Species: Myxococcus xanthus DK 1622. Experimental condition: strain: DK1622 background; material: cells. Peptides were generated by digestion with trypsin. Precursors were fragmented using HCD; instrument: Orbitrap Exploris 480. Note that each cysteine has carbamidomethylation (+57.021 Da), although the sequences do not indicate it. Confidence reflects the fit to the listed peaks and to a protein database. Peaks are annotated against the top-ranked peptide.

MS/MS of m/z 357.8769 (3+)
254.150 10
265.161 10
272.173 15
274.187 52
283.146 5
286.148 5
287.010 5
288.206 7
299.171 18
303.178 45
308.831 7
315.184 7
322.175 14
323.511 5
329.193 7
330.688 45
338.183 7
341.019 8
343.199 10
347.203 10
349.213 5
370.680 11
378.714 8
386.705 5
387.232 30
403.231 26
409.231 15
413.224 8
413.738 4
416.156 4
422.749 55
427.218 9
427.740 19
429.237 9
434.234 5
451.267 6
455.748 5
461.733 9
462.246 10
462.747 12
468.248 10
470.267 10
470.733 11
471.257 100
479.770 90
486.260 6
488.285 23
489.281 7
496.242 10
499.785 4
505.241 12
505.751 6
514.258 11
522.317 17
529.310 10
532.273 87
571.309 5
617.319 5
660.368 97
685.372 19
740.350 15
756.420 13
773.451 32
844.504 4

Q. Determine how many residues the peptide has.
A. Number of residues: 9.

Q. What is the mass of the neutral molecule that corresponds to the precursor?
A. Subtract 1.00728 from the m/z and multiply the result by 3: 1070.609 Da.

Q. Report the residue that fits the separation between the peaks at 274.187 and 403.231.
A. The residue mass of glutamate (E) is 129.043, which matches the gap of 129.044.

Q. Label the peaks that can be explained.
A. 274.187 is y2, 299.171 is b3, 322.175 is y5-NH3^2, 330.688 is y5^2, 378.714 is y6-NH3^2, 387.232 is y6^2, 403.231 is y3, 422.749 is y7^2, 471.257 is y8-NH3^2, 479.770 is y8^2, 514.258 is y4-H2O, 532.273 is y4, 660.368 is y5, 756.420 is y6-NH3, 773.451 is y6

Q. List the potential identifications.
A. LNALKEEVR - 99%